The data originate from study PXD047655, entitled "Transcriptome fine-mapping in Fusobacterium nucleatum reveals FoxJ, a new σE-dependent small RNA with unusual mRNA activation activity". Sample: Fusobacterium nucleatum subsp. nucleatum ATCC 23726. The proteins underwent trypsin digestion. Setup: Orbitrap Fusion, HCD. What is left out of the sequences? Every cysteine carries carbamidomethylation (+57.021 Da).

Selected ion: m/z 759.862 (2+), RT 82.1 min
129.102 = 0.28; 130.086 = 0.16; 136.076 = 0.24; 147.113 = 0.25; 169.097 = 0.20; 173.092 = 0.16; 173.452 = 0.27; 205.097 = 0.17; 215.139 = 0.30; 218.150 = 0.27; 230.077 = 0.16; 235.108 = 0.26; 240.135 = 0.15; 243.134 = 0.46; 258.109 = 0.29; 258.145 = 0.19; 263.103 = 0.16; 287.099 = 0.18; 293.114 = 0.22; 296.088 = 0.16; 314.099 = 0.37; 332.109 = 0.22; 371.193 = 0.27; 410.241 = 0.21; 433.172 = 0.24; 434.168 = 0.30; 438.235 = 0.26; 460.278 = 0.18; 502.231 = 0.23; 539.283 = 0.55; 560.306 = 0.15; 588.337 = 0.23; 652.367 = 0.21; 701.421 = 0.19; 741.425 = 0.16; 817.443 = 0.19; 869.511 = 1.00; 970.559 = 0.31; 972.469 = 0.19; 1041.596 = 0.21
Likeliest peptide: FGNDILEYEYQK
Posterior probability: 90%
Next best: none in contention
Calculated monoisotopic mass: 1517.7038 Da
Intensity explained: 20%
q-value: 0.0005
Source protein: Putative phage tail component domain protein (HMPREF0397_1336, D5RDQ1)
Residues whose order the peaks leave open: F1-G2, N3-D4, L6-E9, Y10-Q11
Ion assignments: y1 147.113, y3 438.235, y7 972.469, b2 205.097, b4 434.168, y1-H2O 129.102, y1-NH3 130.086, y2-NH3 258.145, imm. Y 136.076